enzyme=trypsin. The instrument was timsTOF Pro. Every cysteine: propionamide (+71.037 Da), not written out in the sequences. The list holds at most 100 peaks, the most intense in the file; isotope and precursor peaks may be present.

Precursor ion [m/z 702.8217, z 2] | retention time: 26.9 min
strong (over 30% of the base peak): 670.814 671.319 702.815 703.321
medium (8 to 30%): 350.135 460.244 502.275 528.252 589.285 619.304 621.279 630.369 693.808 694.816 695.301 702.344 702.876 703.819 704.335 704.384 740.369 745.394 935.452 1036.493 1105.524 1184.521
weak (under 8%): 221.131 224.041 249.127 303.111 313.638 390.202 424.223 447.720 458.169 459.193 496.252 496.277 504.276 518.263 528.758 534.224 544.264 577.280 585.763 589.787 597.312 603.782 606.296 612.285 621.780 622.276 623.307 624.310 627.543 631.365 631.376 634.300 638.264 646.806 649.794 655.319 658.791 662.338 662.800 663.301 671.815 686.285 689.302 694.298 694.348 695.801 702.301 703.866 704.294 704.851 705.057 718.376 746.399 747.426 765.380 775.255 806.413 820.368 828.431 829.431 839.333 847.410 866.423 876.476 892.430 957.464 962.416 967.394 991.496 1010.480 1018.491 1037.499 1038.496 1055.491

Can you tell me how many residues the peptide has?
11 residues.

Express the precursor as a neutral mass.
1403.629 Da, the result of (m/z minus 1.00728) times 2.

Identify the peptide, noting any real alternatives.
YGEYM(ox)DKNNVR (prob. 99%)

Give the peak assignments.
{"502.275": "y4", "630.369": "y5", "745.394": "y6", "892.430": "y7", "1055.491": "y8", "528.252": "y8(2+)", "1184.521": "y9", "621.279": "y10(2+)", "350.135": "b3", "775.255": "b6", "828.431": "y7-CH4SO", "991.496": "y8-CH4SO", "496.252": "y8-CH4SO(2+)", "589.285": "y10-CH4SO(2+)", "612.285": "y10-H2O(2+)", "670.814": "parent-CH4SO(2+)", "693.808": "parent-H2O(2+)", "694.298": "parent-NH3(2+)", "702.815": "parent(2+)", "528.758": "y8(2+) iso1", "589.787": "y10-CH4SO(2+) iso1", "621.780": "y10(2+) iso1", "622.276": "y10(2+) iso2", "631.376": "y5 iso1", "671.319": "parent-CH4SO(2+) iso1", "671.815": "parent-CH4SO(2+) iso2", "703.321": "parent(2+) iso1", "703.819": "parent(2+) iso2", "746.399": "y6 iso1"}

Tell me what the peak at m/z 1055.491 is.
That peak, m/z 1055.491, is y8: the last 8 residues (YMDKNNVR), charge 1+.